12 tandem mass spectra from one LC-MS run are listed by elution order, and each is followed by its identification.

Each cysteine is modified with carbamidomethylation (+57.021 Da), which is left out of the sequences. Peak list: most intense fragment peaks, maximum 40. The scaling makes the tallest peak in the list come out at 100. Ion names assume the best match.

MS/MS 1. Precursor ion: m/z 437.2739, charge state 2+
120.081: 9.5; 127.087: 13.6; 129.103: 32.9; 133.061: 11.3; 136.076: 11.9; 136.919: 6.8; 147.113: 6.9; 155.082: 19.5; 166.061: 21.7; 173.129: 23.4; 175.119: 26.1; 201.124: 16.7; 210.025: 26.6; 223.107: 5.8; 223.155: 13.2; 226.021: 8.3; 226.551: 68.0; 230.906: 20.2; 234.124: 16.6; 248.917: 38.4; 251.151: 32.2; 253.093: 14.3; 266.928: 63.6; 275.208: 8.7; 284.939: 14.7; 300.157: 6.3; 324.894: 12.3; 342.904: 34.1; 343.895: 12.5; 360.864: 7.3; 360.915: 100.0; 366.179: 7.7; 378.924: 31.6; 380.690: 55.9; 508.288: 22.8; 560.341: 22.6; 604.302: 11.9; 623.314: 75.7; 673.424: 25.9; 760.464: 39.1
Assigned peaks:
147.11 y1
275.21 y2
560.34 y5
673.42 y6
760.46 y7
201.12 b2
129.10 y1-H2O
173.13 a2
Top candidate: LSLGEVKK
Estimated confidence: probable, 90%

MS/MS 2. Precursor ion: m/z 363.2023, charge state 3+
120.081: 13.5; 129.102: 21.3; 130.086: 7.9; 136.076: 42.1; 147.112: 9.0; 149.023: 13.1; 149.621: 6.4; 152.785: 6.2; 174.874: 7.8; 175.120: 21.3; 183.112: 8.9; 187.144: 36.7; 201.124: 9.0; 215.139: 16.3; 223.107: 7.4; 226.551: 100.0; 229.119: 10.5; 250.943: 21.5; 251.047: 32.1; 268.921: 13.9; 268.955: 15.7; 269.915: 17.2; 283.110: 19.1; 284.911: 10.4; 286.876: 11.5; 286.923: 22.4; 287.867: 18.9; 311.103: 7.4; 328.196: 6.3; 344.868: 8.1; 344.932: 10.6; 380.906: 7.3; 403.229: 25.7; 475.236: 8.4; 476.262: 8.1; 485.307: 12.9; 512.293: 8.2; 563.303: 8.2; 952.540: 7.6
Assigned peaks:
175.12 y1
403.23 y3
328.20 b3
475.24 b4
183.11 b2-NH3
229.12 b4-H2O^2
Top candidate: KAQM(+15.99)PIVER
Estimated confidence: probable, 90%

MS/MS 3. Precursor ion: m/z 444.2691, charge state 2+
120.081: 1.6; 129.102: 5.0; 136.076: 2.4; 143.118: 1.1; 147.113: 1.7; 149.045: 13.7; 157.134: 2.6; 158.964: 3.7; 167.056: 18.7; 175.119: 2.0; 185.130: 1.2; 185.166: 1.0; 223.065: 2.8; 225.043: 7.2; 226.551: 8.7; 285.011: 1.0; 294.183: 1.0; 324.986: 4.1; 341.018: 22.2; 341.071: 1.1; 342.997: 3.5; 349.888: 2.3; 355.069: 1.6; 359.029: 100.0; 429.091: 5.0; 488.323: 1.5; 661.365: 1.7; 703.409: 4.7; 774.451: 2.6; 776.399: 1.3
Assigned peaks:
175.12 y1
488.32 y4
703.41 y6
774.45 y7
185.13 b2
157.13 a2
Top candidate: LASQTLVR
Estimated confidence: probable, 90%

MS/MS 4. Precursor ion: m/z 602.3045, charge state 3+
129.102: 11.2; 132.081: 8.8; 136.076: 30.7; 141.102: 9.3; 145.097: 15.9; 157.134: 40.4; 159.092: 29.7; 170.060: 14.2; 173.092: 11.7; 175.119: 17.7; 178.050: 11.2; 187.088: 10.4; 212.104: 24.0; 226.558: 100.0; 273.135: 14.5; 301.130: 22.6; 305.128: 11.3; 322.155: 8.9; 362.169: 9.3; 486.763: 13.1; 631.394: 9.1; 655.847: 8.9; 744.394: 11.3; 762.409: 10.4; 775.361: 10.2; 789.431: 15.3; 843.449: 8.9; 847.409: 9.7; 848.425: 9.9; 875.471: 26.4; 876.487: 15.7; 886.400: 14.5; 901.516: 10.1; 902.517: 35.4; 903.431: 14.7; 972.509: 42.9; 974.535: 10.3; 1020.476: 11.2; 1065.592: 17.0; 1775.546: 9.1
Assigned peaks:
175.12 y1
631.39 y6
875.47 y8
972.51 y9
486.76 y9^2
655.85 y12-NH3^2
322.16 a2
136.08 imm(Y)
159.09 imm(W)
Top candidate: WYQQNLPDEGKTGLR
Estimated confidence: probable, 90%

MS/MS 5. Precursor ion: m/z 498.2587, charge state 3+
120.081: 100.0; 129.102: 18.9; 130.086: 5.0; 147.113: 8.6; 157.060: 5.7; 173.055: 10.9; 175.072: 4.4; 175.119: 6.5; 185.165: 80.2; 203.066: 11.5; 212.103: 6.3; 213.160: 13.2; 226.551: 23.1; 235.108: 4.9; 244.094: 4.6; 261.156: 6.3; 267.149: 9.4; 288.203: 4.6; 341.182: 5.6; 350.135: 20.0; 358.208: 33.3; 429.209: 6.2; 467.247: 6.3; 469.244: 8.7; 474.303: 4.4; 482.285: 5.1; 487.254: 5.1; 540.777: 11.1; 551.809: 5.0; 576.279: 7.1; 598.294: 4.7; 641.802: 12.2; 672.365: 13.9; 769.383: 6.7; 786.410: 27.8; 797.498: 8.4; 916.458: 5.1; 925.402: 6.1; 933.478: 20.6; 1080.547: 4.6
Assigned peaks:
175.12 y1
288.20 y2
482.29 y4
551.81 y9^2
173.06 b2
244.09 b3
358.21 y6-NH3^2
120.08 imm(F)
Top candidate: DGAFLEQHLGHIR
Estimated confidence: confident, 99%
Apparently also in the isolation window: LVSDFFNGKEPNK/3 at m/z 498.92, with y1 147.11, b2 213.16, y2 261.16, y4 487.25, y6 672.37, y7 786.41, y8 933.48, y9 1080.55

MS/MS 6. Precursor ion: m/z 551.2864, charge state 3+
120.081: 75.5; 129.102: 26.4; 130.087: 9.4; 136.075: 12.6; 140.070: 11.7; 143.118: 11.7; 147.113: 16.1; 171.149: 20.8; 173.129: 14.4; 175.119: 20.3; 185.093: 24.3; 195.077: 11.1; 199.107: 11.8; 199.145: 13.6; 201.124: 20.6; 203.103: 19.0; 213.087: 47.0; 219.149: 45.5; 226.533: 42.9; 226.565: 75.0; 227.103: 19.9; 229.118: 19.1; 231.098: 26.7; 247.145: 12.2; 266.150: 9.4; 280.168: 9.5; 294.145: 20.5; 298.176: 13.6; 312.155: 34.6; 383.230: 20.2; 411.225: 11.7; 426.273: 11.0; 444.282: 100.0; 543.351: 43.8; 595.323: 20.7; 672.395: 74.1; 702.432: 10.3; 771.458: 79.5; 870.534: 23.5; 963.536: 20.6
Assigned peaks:
175.12 y1
702.43 y6
963.54 y8
595.32 y10^2
247.15 b2
219.15 a2
120.08 imm(F)
Top candidate: FVESPEFNTNLAKR
Estimated confidence: probable, 90%
Apparently also in the isolation window: ETVVEVPTVK/2 at m/z 550.81, with y1 147.11, b2 231.10, y4 444.28, y5 543.35, y6 672.40, y7 771.46, y8 870.53

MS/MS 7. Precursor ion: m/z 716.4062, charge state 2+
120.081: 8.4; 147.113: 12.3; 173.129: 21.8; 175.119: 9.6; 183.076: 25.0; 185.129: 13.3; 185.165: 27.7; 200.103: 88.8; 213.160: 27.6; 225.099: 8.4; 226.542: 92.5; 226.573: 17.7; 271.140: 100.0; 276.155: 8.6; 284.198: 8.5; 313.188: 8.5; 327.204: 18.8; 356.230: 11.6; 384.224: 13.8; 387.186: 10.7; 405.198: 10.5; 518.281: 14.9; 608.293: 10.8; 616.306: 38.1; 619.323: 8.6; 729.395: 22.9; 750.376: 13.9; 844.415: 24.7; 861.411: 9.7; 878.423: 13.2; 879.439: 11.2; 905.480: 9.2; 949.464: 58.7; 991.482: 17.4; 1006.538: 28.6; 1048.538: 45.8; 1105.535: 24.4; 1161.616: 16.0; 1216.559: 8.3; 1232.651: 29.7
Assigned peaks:
147.11 y1
905.48 y8
1006.54 y9
213.16 b2
327.20 b3
185.17 a2
Top candidate: VLNVTTTINETVK
Estimated confidence: probable, 90%
Apparently also in the isolation window: AQALVAQMTLEEK/2 at m/z 716.38, with b2 200.10, b3 271.14, y2 276.16, b4 384.22, y3 405.20, y4 518.28, y7 878.42, y8 949.46, y9 1048.54, y10 1161.62, y11 1232.65

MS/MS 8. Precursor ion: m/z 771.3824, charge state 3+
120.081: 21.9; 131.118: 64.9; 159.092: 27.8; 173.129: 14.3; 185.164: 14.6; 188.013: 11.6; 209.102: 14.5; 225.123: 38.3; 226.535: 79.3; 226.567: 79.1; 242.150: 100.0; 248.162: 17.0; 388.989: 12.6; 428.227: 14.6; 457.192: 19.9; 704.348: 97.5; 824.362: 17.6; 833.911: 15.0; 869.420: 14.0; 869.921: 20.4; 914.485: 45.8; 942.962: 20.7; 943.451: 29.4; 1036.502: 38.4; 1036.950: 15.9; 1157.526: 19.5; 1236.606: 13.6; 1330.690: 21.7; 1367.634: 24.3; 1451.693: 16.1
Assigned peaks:
248.16 y2
704.35 y6
914.49 y8
1236.61 y11
1451.69 y13
833.91 y15^2
869.42 y16^2
942.96 y17^2
242.15 b2
428.23 b3
225.12 b2-NH3
457.19 int(PTEE)
120.08 imm(F)
159.09 imm(W)
869.92 y16^2 M+1
Top candidate: LQWFASQNTHNAPIPTEETK
Estimated confidence: probable, 90%

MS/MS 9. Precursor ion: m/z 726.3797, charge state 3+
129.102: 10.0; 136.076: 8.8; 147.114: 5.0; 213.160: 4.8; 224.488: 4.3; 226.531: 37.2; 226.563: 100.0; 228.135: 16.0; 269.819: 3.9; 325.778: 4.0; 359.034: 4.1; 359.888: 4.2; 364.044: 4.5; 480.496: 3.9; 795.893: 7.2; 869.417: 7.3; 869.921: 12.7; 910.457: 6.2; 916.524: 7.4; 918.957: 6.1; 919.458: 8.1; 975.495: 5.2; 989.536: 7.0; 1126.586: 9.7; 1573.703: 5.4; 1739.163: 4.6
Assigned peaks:
147.11 y1
989.54 y9
1126.59 y10
795.89 y14^2
869.42 y15^2
918.96 y16^2
975.50 y17^2
228.14 b3
129.10 y1-H2O
910.46 y16-NH3^2
136.08 imm(Y)
869.92 y15^2 M+1
919.46 y16^2 M+1
Top candidate: AGVLVFSDYVHTDGDLKNVK
Estimated confidence: probable, 90%

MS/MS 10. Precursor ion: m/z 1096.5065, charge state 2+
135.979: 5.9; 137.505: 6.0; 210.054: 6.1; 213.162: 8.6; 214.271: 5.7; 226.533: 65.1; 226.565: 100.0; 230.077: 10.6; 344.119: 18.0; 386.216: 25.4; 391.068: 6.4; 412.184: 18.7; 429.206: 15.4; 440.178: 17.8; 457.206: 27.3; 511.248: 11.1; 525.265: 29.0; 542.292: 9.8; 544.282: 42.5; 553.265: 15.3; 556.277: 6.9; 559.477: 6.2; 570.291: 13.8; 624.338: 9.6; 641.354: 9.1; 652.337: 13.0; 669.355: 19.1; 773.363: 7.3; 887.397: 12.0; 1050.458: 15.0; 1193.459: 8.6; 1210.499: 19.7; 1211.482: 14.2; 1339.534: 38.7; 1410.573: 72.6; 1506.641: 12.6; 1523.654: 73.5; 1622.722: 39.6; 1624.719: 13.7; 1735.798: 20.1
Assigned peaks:
386.22 y3
544.28 y5
773.36 y7
887.40 y8
1050.46 y9
1210.50 y10
1339.53 y11
1410.57 y12
1523.65 y13
1622.72 y14
1735.80 y15
230.08 b3
344.12 b4
457.21 b5
570.29 b6
669.36 b7
1193.46 y10-NH3
1506.64 y13-NH3
440.18 b5-NH3
553.27 b6-NH3
652.34 b7-NH3
429.21 a5
542.29 a6
213.16 int(LV)
Top candidate: GGDNILVLAECYNNDGTPNR
Estimated confidence: confident, 99%

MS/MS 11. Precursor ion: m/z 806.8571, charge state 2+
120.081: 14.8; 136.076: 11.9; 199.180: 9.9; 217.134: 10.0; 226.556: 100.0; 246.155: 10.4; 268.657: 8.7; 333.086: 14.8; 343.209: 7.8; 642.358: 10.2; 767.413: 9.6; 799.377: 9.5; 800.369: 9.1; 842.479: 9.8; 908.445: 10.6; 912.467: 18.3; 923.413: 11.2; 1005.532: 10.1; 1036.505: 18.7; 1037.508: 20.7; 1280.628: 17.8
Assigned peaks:
246.16 y2
908.45 y8
1036.51 y10
1280.63 y12
333.09 b3
120.08 imm(F)
1037.51 y10 M+1
Top candidate: CGDPFGAAFSLDEAR
Estimated confidence: probable, 90%

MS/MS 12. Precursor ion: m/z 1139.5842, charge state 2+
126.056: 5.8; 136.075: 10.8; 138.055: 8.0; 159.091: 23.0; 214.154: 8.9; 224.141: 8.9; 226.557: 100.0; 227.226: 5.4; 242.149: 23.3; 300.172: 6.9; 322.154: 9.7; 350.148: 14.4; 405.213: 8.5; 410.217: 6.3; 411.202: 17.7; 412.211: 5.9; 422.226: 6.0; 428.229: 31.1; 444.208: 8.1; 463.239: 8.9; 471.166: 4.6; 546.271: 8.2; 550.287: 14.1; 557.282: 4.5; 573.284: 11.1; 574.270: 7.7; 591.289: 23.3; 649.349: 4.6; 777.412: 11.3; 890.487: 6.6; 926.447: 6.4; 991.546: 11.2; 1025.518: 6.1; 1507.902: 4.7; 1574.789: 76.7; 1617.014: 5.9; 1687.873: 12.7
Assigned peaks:
422.23 y4
550.29 y6
649.35 y7
777.41 y8
890.49 y9
991.55 y10
1574.79 y15
1687.87 y16
242.15 b2
428.23 b3
591.29 b4
224.14 b2-H2O
410.22 b3-H2O
411.20 b3-NH3
573.28 b4-H2O
574.27 b4-NH3
214.15 a2
300.17 int(LW)
322.15 int(WY-CO)
350.15 int(WY)
136.08 imm(Y)
159.09 imm(W)
Top candidate: QLWYIPEDEITLQVGASSTK
Estimated confidence: confident, 99%

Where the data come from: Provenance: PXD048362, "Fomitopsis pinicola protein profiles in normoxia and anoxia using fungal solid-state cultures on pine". This sample is of Fomitopsis pinicola origin. The digest was prepared with trypsin. Spectrometer: Orbitrap Exploris 480.